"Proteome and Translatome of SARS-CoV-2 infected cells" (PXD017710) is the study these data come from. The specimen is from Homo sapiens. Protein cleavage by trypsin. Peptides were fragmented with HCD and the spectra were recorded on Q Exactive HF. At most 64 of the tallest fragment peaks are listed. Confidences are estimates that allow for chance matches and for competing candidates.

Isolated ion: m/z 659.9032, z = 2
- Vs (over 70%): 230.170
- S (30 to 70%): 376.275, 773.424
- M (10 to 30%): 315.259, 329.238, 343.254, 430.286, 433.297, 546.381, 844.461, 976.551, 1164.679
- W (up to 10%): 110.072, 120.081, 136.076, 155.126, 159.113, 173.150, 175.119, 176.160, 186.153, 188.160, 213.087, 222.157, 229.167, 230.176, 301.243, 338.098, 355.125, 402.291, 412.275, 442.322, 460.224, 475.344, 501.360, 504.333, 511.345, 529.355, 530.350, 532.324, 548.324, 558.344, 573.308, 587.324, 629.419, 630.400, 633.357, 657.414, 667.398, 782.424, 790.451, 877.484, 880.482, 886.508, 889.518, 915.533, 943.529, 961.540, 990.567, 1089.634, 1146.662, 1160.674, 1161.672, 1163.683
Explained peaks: 230.17 [cleaved tag] | 315.26 [a1] | 343.25 [b1] | 376.28 [y1] | 402.29 [a2] | 412.28 [b2-H2O] | 430.29 [b2] | 475.34 [y2] | 501.36 [a3] | 511.35 [b3-H2O] | 529.36 [b3] | 546.38 [y3] | 773.42 [b5] | 790.45 [y5] | 844.46 [b6] | 889.52 [y6] | 915.53 [a7] | 943.53 [b7] | 976.55 [y7]
Top candidate: [TMT6plex]-LSVEDAVK[TMT6plex] (very strong)
PTMs: a TMT 6/10/11-plex tag on the N-terminus and a TMT 6/10/11-plex tag on K8 | Elemental formula: C53[13C]8H105N11[15N]2O18 | Monoisotopic mass: 1317.7910 Da | Cleavages seen: 6 of 7 | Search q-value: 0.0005 | Organism: Homo sapiens | Observed mass: 1317.792 Da